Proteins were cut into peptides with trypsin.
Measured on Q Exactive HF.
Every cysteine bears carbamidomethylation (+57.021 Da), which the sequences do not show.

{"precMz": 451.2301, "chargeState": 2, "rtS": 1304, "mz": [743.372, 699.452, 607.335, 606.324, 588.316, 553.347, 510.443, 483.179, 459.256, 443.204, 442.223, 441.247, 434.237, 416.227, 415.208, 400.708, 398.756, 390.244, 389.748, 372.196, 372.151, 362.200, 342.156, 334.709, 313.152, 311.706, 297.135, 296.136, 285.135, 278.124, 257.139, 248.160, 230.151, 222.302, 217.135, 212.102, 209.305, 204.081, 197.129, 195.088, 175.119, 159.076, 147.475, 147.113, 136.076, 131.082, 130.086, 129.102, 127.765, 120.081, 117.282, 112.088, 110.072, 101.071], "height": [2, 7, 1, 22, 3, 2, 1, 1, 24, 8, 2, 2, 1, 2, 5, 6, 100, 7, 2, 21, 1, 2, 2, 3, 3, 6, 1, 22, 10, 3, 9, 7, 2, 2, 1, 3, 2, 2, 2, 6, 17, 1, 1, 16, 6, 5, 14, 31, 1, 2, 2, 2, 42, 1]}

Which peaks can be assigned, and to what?
147.113 y1+ +K | 248.160 y2+ +T | 362.200 y3+ +N | 459.256 y4+ +P | 606.324 y5+ +F | 372.196 y6++ +H | 400.708 y7++ +G | 159.076 b2+ +TG | 296.136 b3+ +H | 443.204 b4+ +F | 129.102 y1-H2O+ | 130.086 y1-NH3+ | 230.151 y2-H2O+ | 441.247 y4-H2O+ | 588.316 y5-H2O+ | 278.124 b3-H2O+ | 131.082 a2+ | 415.208 a4+ | 442.223 prec-H2O++ | 195.088 int GH | 212.102 int PN | 257.139 int HF-CO | 285.135 int HF | 313.152 int PNT | 342.156 int GHF | 110.072 Imm-H | 120.081 Imm-F

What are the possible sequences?
  TGHFPNTK - 99%